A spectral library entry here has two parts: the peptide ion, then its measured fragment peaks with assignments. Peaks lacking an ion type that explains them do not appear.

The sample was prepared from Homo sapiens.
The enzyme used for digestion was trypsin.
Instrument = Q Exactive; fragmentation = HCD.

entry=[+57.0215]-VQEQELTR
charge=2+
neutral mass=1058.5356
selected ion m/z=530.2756
Mass	abundance (%)	Ion
101.071	5	immonium Q
102.055	4	immonium E
129.102	100	a1
175.119	10	y1
215.139	4	int. LT
240.098	2	int. QE-H2O
258.109	3	int. QE
276.166	5	y2
285.156	7	b2
389.251	5	y3
518.294	4	y4
646.355	8	y5
757.384	3	y6-H2O
758.371	2	y6-NH3
775.395	24	y6
885.437	2	b7
886.429	8	y7-NH3
903.452	13	y7
Conf.: high

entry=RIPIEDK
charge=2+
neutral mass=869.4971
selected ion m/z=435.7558
Mass	abundance (%)	Ion
101.108	3	immonium K
102.055	25	immonium E
112.087	7	immonium R-NH3
129.102	100	y1-H2O
129.112	4	a1
130.086	74	y1-NH3
147.113	96	y1
183.149	19	int. IP-CO
211.144	12	int. IP
242.198	19	a2
244.129	13	y2-H2O
245.114	12	y2-NH3
253.166	9	b2-NH3
262.140	73	y2
270.192	35	b2
340.187	4	int. PIE
373.172	14	y3-H2O
391.184	9	y3
452.336	27	a4
455.214	7	int. PIED
480.330	35	b4
581.379	26	a5
592.347	4	b5-NH3
601.321	11	y5
609.372	58	b5
707.367	3	b6-NH3
724.400	48	b6
Conf.: high